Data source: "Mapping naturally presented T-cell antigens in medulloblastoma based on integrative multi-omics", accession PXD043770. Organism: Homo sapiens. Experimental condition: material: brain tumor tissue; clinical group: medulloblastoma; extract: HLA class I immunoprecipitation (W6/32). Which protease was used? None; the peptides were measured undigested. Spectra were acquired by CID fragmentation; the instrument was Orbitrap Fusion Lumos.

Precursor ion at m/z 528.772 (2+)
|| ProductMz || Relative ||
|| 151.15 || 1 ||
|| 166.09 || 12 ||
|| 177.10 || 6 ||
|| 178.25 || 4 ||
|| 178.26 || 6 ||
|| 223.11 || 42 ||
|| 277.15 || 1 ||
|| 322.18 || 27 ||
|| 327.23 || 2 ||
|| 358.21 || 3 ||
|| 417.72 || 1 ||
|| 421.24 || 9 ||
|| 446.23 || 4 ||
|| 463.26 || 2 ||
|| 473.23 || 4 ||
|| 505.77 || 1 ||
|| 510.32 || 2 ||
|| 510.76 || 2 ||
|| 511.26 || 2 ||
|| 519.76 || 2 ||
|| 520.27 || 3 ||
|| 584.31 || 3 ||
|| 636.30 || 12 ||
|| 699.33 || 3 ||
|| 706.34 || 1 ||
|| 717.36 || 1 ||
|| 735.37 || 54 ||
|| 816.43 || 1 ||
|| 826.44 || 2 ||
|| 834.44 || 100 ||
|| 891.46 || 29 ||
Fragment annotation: y1 +F = 166.09 | y2 +G = 223.11 | y3 +V = 322.18 | y4 +V = 421.24 | y5 +Y = 584.31 | y6 +D = 699.33 | b3 +KTQ = 358.21 | b4 +D = 473.23 | b5 +Y = 636.30 | b6 +V = 735.37 | b7 +V = 834.44 | b7++ = 417.72 | b8 +G = 891.46 | b8++ = 446.23 | b6-H2O = 717.36 | b7-H2O = 816.43 | precursor-H2O++ = 519.76
Proposed peptide: KTQDYVVGF
Estimated confidence: high
Alternative assignments: none found
Monoisotopic mass: 1055.5288 Da
Matched intensity: 90%
Cleavages seen: 6 of 8
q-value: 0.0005
Protein match: Thioredoxin domain-containing protein 9 (TXNDC9, O14530)
Position in protein: 153-161
Precursor neutral mass: 1055.529 Da